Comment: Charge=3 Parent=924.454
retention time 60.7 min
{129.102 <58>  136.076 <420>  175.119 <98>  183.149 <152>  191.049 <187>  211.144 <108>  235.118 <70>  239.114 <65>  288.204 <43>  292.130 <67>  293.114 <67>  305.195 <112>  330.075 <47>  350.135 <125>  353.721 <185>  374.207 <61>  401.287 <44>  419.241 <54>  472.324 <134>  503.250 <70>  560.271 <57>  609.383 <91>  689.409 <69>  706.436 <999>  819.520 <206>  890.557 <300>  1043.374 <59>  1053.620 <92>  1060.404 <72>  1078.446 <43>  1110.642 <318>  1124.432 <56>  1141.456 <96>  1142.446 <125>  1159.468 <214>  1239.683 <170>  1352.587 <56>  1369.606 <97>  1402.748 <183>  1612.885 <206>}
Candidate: [Carbamyl]-M[Oxidation]DSGDGVTHTVPIYEGYALPHAILR
Probability correct: 99%
Theoretical neutral mass: 2770.3385 Da
Peak labels:
mz,ion
136.076,imm Y
175.119,y1
183.149,int. PI-CO
191.049,b1
211.144,int. PI
235.118,int. PH
239.114,int. TH
288.204,y2
292.130,int. GYA
293.114,int. YE
305.195,y5^2+
350.135,int. YEG
353.721,y6^2+
374.207,int. PIY
401.287,y3
419.241,int. ALPH
472.324,y4
503.250,int. PIYE
560.271,int. PIYEG
609.383,y5
689.409,y6-NH3
706.436,y6
819.520,y7
890.557,y8
1053.620,y9
1060.404,b10
1110.642,y10
1141.456,b11-H2O
1159.468,b11
1239.683,y11
1369.606,b13
1402.748,y12
1612.885,y14

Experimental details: Organism: Homo sapiens. Sample conditions: clinical group: histologically normal; time: adult; material: natural killer cells; extract: basic reversed-phase peptide fractionation; method: basic reversed-phase fractionation, LTQ Orbitrap Elite; fraction: 19. Fragmentation was done with HCD.